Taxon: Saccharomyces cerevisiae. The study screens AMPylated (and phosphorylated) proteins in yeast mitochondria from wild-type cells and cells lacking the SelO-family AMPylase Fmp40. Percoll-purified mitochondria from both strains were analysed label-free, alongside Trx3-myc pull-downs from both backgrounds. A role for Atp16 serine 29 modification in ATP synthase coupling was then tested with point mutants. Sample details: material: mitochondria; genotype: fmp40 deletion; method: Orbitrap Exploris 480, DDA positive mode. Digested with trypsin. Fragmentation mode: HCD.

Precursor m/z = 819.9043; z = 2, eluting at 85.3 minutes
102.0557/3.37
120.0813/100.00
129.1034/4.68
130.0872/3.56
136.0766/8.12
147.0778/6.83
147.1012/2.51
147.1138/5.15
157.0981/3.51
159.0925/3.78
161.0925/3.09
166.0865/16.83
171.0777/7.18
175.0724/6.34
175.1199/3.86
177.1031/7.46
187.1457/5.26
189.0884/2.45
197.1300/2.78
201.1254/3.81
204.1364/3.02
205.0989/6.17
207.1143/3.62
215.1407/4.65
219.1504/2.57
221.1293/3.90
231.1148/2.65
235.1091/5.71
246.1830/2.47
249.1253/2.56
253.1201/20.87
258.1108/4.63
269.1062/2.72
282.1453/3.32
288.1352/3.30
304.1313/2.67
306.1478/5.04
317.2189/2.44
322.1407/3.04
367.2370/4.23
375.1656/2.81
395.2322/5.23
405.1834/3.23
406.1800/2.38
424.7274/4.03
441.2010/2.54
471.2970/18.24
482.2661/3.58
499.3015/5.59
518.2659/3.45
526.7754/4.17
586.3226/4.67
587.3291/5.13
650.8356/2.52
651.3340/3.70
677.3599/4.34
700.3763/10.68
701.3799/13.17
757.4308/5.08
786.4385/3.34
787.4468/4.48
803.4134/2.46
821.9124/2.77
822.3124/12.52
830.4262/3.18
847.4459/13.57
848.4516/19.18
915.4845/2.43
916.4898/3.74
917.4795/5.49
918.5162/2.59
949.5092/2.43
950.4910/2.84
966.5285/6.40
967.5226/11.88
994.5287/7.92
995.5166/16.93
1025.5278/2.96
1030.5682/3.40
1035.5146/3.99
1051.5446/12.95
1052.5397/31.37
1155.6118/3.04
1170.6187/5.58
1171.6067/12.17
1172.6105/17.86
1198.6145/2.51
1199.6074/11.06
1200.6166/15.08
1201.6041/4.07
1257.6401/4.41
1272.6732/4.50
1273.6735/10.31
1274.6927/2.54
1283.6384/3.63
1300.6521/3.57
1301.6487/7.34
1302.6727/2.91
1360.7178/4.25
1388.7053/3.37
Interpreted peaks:
  166.0865 y(1) +F
  253.1201 y(2) +S
  441.2010 y(4) +TS
  499.3015 b(4)
  586.3226 b(5) +S
  700.3763 b(6) +N
  847.4459 b(7) +F
  994.5287 b(8) +F
  1051.5446 b(9) +G
  1198.6145 b(10) +F
  235.1091 y(2)-H2O
  322.1407 y(3)-H2O
  482.2661 b(4)-NH3
  830.4262 b(7)-NH3
  1170.6187 a(10)
  288.1352 GFT-H2O internal
  306.1478 GFT internal
  120.0813 Imm-F
Possible peptides:
  RQTISNFFGFTSSF, 99%
Modified residues: none
Precursor mass error: +6.2 ppm
Share of listed intensity explained: 33%
Bond coverage: 9 of 13
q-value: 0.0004
From protein: Mitochondrial import receptor subunit TOM22 (TOM22, P49334)
Species: Saccharomyces cerevisiae
Neutral mass: 1637.794 Da
Cleavage: one end was not made by the enzyme